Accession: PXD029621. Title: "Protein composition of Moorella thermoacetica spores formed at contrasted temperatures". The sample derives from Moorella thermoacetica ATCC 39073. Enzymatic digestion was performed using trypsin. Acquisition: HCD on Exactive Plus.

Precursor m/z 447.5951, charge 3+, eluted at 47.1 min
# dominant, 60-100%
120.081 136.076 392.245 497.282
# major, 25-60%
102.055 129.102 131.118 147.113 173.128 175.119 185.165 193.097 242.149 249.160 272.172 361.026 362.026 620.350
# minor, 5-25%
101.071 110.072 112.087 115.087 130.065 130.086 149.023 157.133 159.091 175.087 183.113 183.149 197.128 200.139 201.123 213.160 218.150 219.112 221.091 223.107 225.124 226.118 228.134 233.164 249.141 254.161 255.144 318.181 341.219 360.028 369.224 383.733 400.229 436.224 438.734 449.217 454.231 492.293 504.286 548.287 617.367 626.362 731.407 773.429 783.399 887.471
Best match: LQVLNFEPRPK, very high
Modified residues: none
Elemental formula: C62H101N17O16
Intensity explained: 25%
Bonds covered: 7 of 10
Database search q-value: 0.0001
Precursor neutral mass: 1339.763 Da
Ion assignments:
147.113: y_1
249.160: y_4^2
626.362: y_5
773.429: y_6
887.471: y_7
242.149: b_2
341.219: b_3
129.102: y_1-H2O
130.086: y_1-NH3
225.124: b_2-NH3
101.071: imm Q
102.055: imm E
112.087: imm R-NH3
120.081: imm F